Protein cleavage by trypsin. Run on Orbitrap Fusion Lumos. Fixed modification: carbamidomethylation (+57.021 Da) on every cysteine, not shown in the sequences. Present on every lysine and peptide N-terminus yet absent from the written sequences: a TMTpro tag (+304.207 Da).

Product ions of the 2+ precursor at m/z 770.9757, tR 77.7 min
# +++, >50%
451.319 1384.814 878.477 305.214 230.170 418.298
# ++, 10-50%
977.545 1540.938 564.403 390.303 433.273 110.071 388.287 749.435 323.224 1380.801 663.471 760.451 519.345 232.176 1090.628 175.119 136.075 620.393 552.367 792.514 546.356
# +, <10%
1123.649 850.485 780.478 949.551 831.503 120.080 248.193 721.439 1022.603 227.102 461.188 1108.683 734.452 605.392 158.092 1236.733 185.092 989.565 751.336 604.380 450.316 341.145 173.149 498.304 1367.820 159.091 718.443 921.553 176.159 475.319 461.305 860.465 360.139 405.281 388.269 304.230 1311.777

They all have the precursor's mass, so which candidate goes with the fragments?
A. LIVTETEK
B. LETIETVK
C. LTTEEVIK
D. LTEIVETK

Choice C, LTTEEVIK.

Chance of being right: 0.99
Peak annotations: 305.214 intact tag, 360.139 internal TEE, 390.303 a1, 418.298 b1, 451.319 y1, 461.188 internal TTEE, 519.345 b2, 564.403 y2, 620.393 b3, 663.471 y3, 721.439 a4, 749.435 b4, 792.514 y4, 850.485 a5, 860.465 b5-H2O, 878.477 b5, 921.553 y5, 949.551 a6, 977.545 b6, 1022.603 y6, 1090.628 b7, 1123.649 y7, 1540.938 precursor